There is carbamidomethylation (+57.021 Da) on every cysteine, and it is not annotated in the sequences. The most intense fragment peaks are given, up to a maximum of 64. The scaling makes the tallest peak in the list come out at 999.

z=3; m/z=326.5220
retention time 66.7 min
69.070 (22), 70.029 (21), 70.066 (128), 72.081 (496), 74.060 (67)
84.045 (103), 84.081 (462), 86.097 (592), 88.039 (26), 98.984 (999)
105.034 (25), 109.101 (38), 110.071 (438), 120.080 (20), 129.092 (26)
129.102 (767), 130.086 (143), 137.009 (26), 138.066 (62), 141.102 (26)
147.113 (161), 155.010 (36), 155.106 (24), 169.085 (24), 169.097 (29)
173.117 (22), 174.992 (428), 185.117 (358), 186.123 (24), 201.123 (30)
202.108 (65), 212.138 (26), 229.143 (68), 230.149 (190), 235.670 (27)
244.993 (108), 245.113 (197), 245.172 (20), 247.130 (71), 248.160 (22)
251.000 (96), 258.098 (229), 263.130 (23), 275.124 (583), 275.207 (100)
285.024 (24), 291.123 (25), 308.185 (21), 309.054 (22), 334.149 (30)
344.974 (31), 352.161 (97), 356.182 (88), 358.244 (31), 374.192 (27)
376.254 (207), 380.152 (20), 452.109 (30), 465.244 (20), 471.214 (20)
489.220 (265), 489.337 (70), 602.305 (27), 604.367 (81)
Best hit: HHVDITKK - near certain
Modified residues: none
Molecular formula: C43H72N14O12
Precursor error: -1.3 ppm
Intensity explained: 62%
Cleavages seen: 6 of 7
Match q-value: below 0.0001
Stretches of unproven order: none
Fragment matches:
| m/z | ion |
|---|---|
| 72.081 | imm. V |
| 74.060 | y_1 2+ |
| 84.081 | imm. K-NH3 |
| 86.097 | imm. L/I |
| 88.039 | imm. D |
| 110.071 | imm. H |
| 129.102 | y_1-H2O |
| 130.086 | y_1-NH3 |
| 138.066 | b_2 2+ |
| 147.113 | y_1 |
| 212.138 | internal TK-H2O |
| 230.149 | internal TK |
| 245.113 | b_4 2+ |
| 245.172 | y_4 2+ |
| 247.130 | a_2 |
| 275.124 | b_2 |
| 275.207 | y_2 |
| 352.161 | internal HVD |
| 356.182 | b_3-H2O |
| 358.244 | y_3-H2O |
| 374.192 | b_3 |
| 376.254 | y_3 |
| 465.244 | internal HVDI |
| 489.220 | b_4 |
| 489.337 | y_4 |
| 602.305 | b_5 |
| 604.367 | y_5 |

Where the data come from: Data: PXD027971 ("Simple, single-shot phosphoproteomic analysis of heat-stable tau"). The study's record names Macaca mulatta and Rattus norvegicus. Protease for the digest: trypsin. What were the spectra measured on? Q Exactive.